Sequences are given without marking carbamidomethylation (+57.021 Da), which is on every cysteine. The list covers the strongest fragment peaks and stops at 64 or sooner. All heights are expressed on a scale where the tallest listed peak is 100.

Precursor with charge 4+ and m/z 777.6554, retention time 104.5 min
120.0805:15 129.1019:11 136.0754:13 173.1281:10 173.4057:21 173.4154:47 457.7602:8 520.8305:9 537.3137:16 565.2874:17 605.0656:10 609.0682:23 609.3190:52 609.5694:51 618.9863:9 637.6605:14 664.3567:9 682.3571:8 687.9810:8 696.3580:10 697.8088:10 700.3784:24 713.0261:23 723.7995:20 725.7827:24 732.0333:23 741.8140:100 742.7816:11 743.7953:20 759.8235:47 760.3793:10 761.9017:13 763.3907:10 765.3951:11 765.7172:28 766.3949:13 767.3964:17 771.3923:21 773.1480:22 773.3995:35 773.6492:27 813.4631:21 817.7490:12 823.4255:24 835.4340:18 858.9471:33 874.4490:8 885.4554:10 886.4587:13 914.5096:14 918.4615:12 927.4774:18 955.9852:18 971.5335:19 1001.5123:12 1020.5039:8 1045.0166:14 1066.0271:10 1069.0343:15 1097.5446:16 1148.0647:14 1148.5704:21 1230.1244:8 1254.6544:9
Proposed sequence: RILEMGITGPEGHALSRPEELEAEAVFR - 0.90
PTMs: none
Molecular formula: C135H219N39O43S
Precursor error: +1.8 ppm
Explained intensity: 38%
Bond coverage: 10 of 27
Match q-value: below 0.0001
Protein match: Dihydropyrimidinase-related protein 1 (CRMP1, Q14194)
Organism: Homo sapiens
Order not shown by the fragments: R1-G6, L15-E19, E20-R28
Peak annotations: 823.43 y14²⁺, 858.95 y15²⁺, 927.48 y16²⁺, 955.99 y17²⁺, 637.66 y17³⁺, 1020.50 y18²⁺, 1069.03 y19²⁺, 713.03 y19³⁺, 1097.54 y20²⁺, 732.03 y20³⁺, 1148.06 y21²⁺, 765.72 y21³⁺, 700.38 b6, 813.46 b7, 914.51 b8, 457.76 b8²⁺, 971.53 b9, 1254.65 b12, 696.36 b13²⁺, 682.36 b19³⁺, 773.15 precursor-H2O⁴⁺, 773.40 precursor-NH3⁴⁺, 120.08 imm(F), 773.65 precursor-NH3⁴⁺ M+1, 1148.57 y21²⁺ M+1

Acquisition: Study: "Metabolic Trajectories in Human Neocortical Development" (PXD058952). Sample from Homo sapiens. The study maps metabolic rewiring during human neocortical development, following neocortex-derived neuroepithelial stem cells as they differentiate into neurons over four months with quantitative proteomics. Findings were checked in cerebro-cortical organoids and in a microdissected human neocortical specimen. The digestion used trypsin. Instrument and fragmentation method: Orbitrap Fusion, HCD.